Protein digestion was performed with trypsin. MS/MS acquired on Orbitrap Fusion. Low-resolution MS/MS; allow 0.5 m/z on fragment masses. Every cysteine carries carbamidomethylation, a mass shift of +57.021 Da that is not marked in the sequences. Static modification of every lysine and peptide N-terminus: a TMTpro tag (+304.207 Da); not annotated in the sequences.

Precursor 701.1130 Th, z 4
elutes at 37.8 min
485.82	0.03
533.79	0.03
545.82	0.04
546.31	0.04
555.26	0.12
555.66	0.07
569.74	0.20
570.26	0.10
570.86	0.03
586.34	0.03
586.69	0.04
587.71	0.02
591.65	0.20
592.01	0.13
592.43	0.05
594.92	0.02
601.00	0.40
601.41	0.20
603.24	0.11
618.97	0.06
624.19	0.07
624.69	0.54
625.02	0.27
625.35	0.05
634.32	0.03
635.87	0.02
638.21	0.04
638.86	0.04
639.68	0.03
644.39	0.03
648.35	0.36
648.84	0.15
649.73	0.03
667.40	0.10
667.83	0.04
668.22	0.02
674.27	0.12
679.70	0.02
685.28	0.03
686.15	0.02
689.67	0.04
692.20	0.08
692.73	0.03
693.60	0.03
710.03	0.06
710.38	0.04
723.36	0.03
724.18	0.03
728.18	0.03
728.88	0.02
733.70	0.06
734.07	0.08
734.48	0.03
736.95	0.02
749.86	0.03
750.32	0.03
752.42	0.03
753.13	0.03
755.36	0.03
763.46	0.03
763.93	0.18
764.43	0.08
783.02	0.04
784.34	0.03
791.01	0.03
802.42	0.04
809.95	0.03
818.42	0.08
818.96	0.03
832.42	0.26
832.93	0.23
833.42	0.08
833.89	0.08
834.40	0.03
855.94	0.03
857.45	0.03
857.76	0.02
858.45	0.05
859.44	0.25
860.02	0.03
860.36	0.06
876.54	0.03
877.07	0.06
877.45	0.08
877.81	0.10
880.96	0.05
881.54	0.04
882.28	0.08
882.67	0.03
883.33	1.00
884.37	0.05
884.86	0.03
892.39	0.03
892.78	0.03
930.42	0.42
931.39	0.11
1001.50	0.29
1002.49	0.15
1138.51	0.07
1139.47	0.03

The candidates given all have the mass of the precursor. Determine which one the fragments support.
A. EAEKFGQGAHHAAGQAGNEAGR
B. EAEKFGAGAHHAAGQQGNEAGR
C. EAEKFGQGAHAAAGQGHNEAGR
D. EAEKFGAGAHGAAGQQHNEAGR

Answer: A, EAEKFGQGAHHAAGQAGNEAGR.

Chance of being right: 0.99
Fragment ions:
m/z 546.31: y5
m/z 569.74: y12++
m/z 601.00: b11+++
m/z 603.24: y6
m/z 624.69: b12+++
m/z 634.32: b3
m/z 648.35: b13+++
m/z 667.40: b14+++
m/z 674.27: y7
m/z 763.93: b9++
m/z 802.42: y8
m/z 832.42: b10++
m/z 859.44: y9
m/z 930.42: y10
m/z 931.39: y10 M+1
m/z 1001.50: y11
m/z 1002.49: y11 M+1
m/z 1138.51: y12
m/z 1139.47: y12 M+1